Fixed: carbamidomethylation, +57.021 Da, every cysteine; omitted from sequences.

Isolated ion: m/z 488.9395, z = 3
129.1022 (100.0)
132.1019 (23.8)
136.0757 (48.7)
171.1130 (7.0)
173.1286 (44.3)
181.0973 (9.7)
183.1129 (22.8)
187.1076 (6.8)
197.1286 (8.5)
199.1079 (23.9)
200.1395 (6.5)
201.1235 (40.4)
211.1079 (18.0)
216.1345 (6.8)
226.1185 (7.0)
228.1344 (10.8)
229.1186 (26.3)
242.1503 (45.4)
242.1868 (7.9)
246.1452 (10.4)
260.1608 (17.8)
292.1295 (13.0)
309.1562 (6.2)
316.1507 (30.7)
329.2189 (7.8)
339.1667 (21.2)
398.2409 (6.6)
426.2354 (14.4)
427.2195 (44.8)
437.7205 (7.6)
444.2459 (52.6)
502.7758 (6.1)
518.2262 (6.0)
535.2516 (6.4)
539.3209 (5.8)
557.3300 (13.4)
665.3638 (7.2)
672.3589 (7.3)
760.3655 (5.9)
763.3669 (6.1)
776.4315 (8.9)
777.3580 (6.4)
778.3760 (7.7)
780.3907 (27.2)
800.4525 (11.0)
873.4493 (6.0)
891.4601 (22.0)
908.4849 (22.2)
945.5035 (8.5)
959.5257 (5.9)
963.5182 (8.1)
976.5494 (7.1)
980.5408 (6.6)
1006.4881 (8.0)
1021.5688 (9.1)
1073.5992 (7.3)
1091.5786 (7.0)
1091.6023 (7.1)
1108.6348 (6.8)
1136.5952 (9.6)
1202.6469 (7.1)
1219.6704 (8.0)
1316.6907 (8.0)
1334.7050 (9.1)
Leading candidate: KSIDLKDKYQNL
ID confidence: 0.99
Monoisotopic mass: 1463.7984 Da | Mass error: -1.2 ppm | Bonds covered: 9 of 11 | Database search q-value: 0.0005 | Protein match: Chaperonin homolog Hsp-60, mitochondrial (hsp-60, P50140) | Peptide ends: one end was not made by the enzyme | Stretches of unproven order: K1-S2, K8-Y9
Peak assignments: 132.1019 y1 | 136.0757 imm(Y) | 173.1286 int SI-CO | 183.1129 int SI-H2O | 199.1079 b2-NH3 | 201.1235 int SI | 216.1345 b2 | 228.1344 y2-H2O | 229.1186 y2-NH3 | 242.1868 int LK | 246.1452 y2 | 292.1295 int YQ | 316.1507 int SID | 329.2189 b3 | 426.2354 b4-H2O | 427.2195 b4-NH3 | 444.2459 b4 | 502.7758 y8-NH3²⁺ | 535.2516 int DKYQ | 539.3209 b5-H2O | 557.3300 b5 | 665.3638 y5 | 763.3669 y6-NH3 | 780.3907 y6 | 800.4525 b7 | 891.4601 y7-NH3 | 908.4849 y7 | 1021.5688 y8 | 1073.5992 b9-H2O | 1091.6023 b9 | 1136.5952 y9 | 1202.6469 b10-NH3 | 1219.6704 b10 | 1316.6907 b11-NH3

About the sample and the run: Taxonomy: Caenorhabditis elegans. Cleaved with chymotrypsin.